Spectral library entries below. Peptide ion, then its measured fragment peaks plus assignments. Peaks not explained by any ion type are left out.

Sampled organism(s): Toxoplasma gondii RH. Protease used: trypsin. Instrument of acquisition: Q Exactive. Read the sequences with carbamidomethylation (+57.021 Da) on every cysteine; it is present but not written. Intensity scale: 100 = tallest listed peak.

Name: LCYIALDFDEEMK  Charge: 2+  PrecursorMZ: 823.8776
• 120.081:12 (F immonium)
• 129.102:12 (y1-H2O)
• 130.087:4 (y1-NH3)
• 133.043:3 (C(cam) immonium)
• 136.076:69 (Y immonium)
• 147.113:8 (y1)
• 157.134:14 (internal IA-CO)
• 185.129:4 (internal IA)
• 245.077:5 (internal DE)
• 246.127:17 (a2)
• 249.160:20 (internal YI-CO)
• 263.103:8 (internal DF)
• 274.122:100 (b2)
• 277.154:7 (internal YI)
• 278.155:16 (y2)
• 296.108:17 (internal CY-CO)
• 324.101:13 (internal CY)
• 348.192:5 (internal YIA)
• 374.118:8 (internal DEE)
• 389.186:12 (y3-H2O)
• 407.196:5 (y3)
• 409.191:4 (a3)
• 437.186:50 (b3)
• 491.215:3 (internal LDFD)
• 508.224:8 (internal CYIA)
• 518.229:4 (y4-H2O)
• 536.239:21 (y4)
• 651.267:12 (y5)
• 798.336:24 (y6)
• 913.362:25 (y7)
• 1026.451:28 (y8)
• 1097.487:52 (y9)
• 1210.567:16 (y10)
• 1373.638:21 (y11)
Match probability: 0.99

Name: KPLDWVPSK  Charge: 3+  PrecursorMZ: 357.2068
• 84.081:45 (K-NH3 immonium)
• 86.097:100 (L/I immonium)
• 101.108:2 (a1)
• 129.102:58 (y1-H2O)
• 130.086:16 (y1-NH3)
• 147.113:31 (y1)
• 157.097:9 (y3-H2O^2)
• 159.092:11 (W immonium)
• 166.102:12 (y3^2)
• 183.149:6 (internal PL-CO)
• 185.093:9 (internal PS)
• 211.144:5 (internal PL)
• 216.135:9 (y2-H2O)
• 226.155:6 (b2)
• 234.145:37 (y2)
• 313.187:6 (y3-H2O)
• 321.228:6 (b3-H2O)
• 326.171:11 (internal PLD)
• 331.198:48 (y3)
• 339.239:6 (b3)
• 436.254:2 (b4-H2O)
• 454.267:10 (b4)
• 512.254:6 (internal PLDW)
• 622.330:3 (b5-H2O)
• 640.347:24 (b5)
Match probability: 0.99

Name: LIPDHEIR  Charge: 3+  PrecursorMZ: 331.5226
• 70.065:74 (P immonium)
• 84.044:1 (E-H2O immonium)
• 86.097:100 (L/I immonium)
• 110.071:15 (H immonium)
• 112.087:1 (R-NH3 immonium)
• 175.119:11 (y1)
• 185.092:8 (internal PD-CO)
• 199.181:27 (a2)
• 213.087:7 (internal PD)
• 227.175:2 (b2)
• 253.093:3 (internal DH)
• 267.108:1 (internal HE)
• 277.656:11 (y4^2)
• 288.203:15 (y2)
• 335.170:5 (y5^2)
• 374.690:3 (y6-H2O^2)
• 383.697:7 (y6^2)
• 417.247:8 (y3)
• 554.306:13 (y4)
• 669.332:9 (y5)
Match probability: 0.99

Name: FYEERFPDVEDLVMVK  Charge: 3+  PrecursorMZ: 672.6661
• 147.113:31 (y1)
• 203.121:11 (internal VM-CO)
• 229.119:5 (internal VE)
• 231.118:6 (internal VM)
• 245.078:4 (internal ED)
• 246.181:29 (y2)
• 283.144:100 (a2)
• 311.139:13 (b2)
• 328.189:5 (internal DLV)
• 377.221:28 (y3)
• 476.289:13 (y4)
• 589.375:17 (y5)
• 704.400:11 (y6)
• 725.328:11 (b5)
• 833.443:9 (y7)
• 853.428:17 (y14^2)
• 1084.470:16 (b8)
Match probability: 0.99

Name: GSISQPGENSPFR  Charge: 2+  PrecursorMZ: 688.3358
• 101.071:5 (Q immonium)
• 120.081:1 (F immonium)
• 145.063:2 (b2)
• 173.130:3 (internal SI-CO)
• 175.119:8 (y1)
• 183.115:3 (internal SI-H2O)
• 187.072:1 (internal GE)
• 198.089:1 (internal SQ-H2O)
• 201.123:7 (internal SI)
• 216.098:9 (internal SQ)
• 230.151:2 (a3)
• 240.135:21 (b3-H2O)
• 258.145:4 (b3)
• 327.167:7 (b4-H2O)
• 345.177:11 (b4)
• 398.169:1 (internal PGEN)
• 402.217:3 (y3-NH3)
• 419.242:6 (y3)
• 452.220:10 (y8^2)
• 455.230:3 (b5-H2O)
• 506.274:4 (y4)
• 507.244:1 (y9-H2O^2)
• 620.316:10 (y5)
• 749.360:1 (y6)
• 806.384:6 (y7)
• 885.420:2 (y8-H2O)
• 886.410:5 (y8-NH3)
• 903.433:100 (y8)
• 1014.469:3 (y9-NH3)
• 1031.498:4 (y9)
• 1118.522:9 (y10)
Match probability: 0.99

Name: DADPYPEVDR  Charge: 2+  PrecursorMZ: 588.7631
• 88.039:5 (a1)
• 136.076:22 (Y immonium)
• 159.077:46 (a2)
• 175.120:27 (y1)
• 185.092:5 (internal DP-CO)
• 187.072:38 (b2)
• 213.087:7 (internal DP)
• 227.103:6 (internal PE)
• 233.129:48 (internal PY-CO)
• 261.123:11 (internal PY)
• 290.145:2 (y2)
• 302.098:11 (b3)
• 308.157:8 (y5^2)
• 326.173:2 (internal PEV)
• 389.214:7 (y3)
• 399.152:3 (b4)
• 518.251:5 (y4)
• 598.279:5 (y5-NH3)
• 615.311:100 (y5)
• 778.377:9 (y6)
• 875.427:34 (y7)
Match probability: 0.99